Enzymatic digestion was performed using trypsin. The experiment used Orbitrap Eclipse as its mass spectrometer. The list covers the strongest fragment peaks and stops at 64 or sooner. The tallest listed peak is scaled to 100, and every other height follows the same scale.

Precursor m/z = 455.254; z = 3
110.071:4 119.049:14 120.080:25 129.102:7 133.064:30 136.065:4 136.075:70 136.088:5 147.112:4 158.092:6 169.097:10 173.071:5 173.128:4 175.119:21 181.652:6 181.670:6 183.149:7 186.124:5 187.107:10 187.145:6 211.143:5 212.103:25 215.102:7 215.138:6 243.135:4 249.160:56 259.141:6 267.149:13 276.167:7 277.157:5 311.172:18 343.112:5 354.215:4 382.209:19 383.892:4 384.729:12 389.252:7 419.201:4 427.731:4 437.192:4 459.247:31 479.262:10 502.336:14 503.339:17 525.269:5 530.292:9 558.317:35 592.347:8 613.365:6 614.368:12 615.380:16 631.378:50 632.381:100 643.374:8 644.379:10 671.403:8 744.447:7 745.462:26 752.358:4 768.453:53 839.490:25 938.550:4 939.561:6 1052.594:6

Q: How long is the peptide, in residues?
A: 12 residues.

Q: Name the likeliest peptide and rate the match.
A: VDPNVAPIVFHR, 0.99

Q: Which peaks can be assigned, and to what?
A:
  175.119 y1
  459.247 y3
  558.317 y4
  671.403 y5
  768.453 y6
  384.729 y6^2+
  839.490 y7
  938.550 y8
  383.892 y10^3+
  215.102 b2
  525.269 b5
  1052.594 b10
  158.092 y1-NH3
  187.107 a2
  311.172 internal PNV
  382.209 internal PNVA
  479.262 internal PNVAP
  592.347 internal PNVAPI
  110.071 immonium H
  120.080 immonium F